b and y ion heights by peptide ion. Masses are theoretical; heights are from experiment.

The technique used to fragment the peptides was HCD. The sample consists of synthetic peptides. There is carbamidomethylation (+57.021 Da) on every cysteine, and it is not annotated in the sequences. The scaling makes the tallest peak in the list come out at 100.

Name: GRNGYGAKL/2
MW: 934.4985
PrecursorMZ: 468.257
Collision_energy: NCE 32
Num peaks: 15
132.102 5 y_1
214.130 4 b_2
260.197 17 y_2
328.173 2 b_3
331.234 2 y_3
338.662 1 b_7^2
385.194 3 b_4
388.255 2 y_4
402.709 2 b_8^2
548.258 9 b_5
605.279 37 b_6
608.340 1 y_6
676.316 100 b_7
722.383 1 y_7
804.411 12 b_8

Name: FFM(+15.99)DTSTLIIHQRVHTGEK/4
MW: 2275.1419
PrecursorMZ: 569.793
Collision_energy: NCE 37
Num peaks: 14
147.113 100 y_1
295.144 20 b_2
333.177 30 y_3
434.225 52 y_4
477.759 24 y_8^2
546.289 55 y_9^2
571.283 24 y_5
602.831 75 y_10^2
659.373 52 y_11^2
715.915 18 y_12^2
809.955 41 y_14^2
954.512 45 y_8
1091.570 32 y_9
1204.655 24 y_10

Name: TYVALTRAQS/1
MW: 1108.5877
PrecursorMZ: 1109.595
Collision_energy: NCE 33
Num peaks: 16
234.108 4 y_2
265.118 87 b_2
305.146 7 y_3
364.187 99 b_3
435.224 100 b_4
461.247 24 y_4
548.308 31 b_5
562.294 20 y_5
649.356 18 b_6
675.378 13 y_6
746.416 10 y_7
805.457 69 b_7
845.484 6 y_8
876.494 22 b_8
1004.552 60 b_9
1008.547 10 y_9

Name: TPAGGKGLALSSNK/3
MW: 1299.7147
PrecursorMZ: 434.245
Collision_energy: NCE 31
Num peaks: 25
147.113 17 y_1
199.108 22 b_2
261.156 11 y_2
270.145 8 b_3
274.656 2 y_5^2
285.156 2 b_7^2
348.188 15 y_3
377.216 3 b_9^2
384.188 2 b_5
435.220 56 y_4
459.274 7 y_9^2
487.785 5 y_10^2
512.283 3 b_6
516.296 42 y_11^2
548.304 35 y_5
551.814 100 y_12^2
569.304 2 b_7
600.341 30 y_13^2
619.341 40 y_6
732.425 6 y_7
753.425 6 b_9
789.446 31 y_8
917.541 1 y_9
1031.584 6 y_11
1102.621 3 y_12

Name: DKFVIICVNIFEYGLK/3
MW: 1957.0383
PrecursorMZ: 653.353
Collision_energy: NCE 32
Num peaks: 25
147.113 12 y_1
244.129 8 b_2
260.197 5 y_2
317.218 17 y_3
358.721 2 b_6^2
378.700 2 y_6^2
391.198 8 b_3
438.736 3 b_7^2
480.282 39 y_4
490.266 29 b_4
601.834 1 b_10^2
603.350 55 b_5
609.324 27 y_5
621.813 3 y_10^2
716.434 39 b_6
756.393 100 y_6
869.477 28 y_7
876.465 21 b_7
975.533 8 b_8
983.520 55 y_8
1082.588 18 y_9
1089.576 12 b_9
1202.660 2 b_10
1242.619 11 y_10
1355.703 1 y_11

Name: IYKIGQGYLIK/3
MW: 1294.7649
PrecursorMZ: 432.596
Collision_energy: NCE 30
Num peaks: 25
147.113 54 y_1
260.197 30 y_2
268.676 1 y_4^2
277.155 10 b_2
352.211 2 b_6^2
361.216 1 y_6^2
373.281 21 y_3
380.721 1 b_7^2
405.250 39 b_3
446.269 1 y_8^2
462.253 4 b_8^2
510.316 85 y_9^2
518.334 2 b_4
536.344 6 y_4
575.337 1 b_10^2
591.848 69 y_10^2
593.366 25 y_5
703.414 2 b_6
721.424 7 y_6
760.435 11 b_7
778.446 81 y_7
891.530 100 y_8
923.499 13 b_8
1019.625 3 y_9
1036.583 6 b_9

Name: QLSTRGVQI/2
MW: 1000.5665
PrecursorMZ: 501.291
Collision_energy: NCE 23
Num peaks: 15
132.102 32 y_1
242.150 47 b_2
260.160 34 y_2
329.182 2 b_3
371.714 8 b_7^2
380.719 6 y_7^2
416.250 2 y_4
435.743 40 b_8^2
437.261 2 y_8^2
572.352 3 y_5
673.399 10 y_6
742.421 28 b_7
760.431 100 y_7
870.479 9 b_8
873.515 8 y_8

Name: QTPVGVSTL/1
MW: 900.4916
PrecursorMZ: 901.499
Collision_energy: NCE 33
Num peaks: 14
132.102 1 y_1
230.114 25 b_2
233.150 14 y_2
320.182 12 y_3
327.166 20 b_3
426.235 6 b_4
476.271 9 y_5
483.256 9 b_5
575.340 4 y_6
582.325 12 b_6
669.357 3 b_7
672.393 100 y_7
770.404 3 b_8
773.440 4 y_8

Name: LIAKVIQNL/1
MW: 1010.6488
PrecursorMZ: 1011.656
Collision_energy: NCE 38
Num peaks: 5
227.175 92 b_2
298.213 31 b_3
426.307 23 b_4
525.376 100 b_5
638.460 25 b_6

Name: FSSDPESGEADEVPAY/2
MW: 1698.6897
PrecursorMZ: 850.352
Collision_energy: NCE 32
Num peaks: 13
182.081 12 y_1
235.108 4 b_2
253.118 15 y_2
350.171 100 y_3
437.167 5 b_4
663.262 5 b_6
750.294 5 b_7
807.316 4 b_8
936.358 6 b_9
1007.395 5 b_10
1122.422 3 b_11
1251.465 12 b_12
1350.533 8 b_13

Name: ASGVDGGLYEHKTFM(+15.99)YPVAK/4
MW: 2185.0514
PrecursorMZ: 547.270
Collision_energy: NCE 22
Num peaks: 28
147.113 1 y_1
159.076 22 b_2
216.098 1 b_3
218.150 1 y_2
315.166 4 b_4
413.218 1 y_10^3
414.271 1 y_4
430.193 1 b_5
456.232 1 y_11^3
510.587 2 y_12^3
544.236 1 b_7
548.281 41 y_13^3
550.794 1 y_9^2
567.289 1 y_14^3
586.296 10 y_15^3
619.324 3 y_10^2
624.638 45 y_16^3
657.661 12 y_17^3
658.318 10 b_13^2
676.668 100 y_18^3
683.845 3 y_11^2
705.679 36 y_19^3
765.376 5 y_12^2
821.919 1 y_13^2
850.429 1 y_14^2
871.438 1 y_7
878.940 4 y_15^2
936.453 10 y_16^2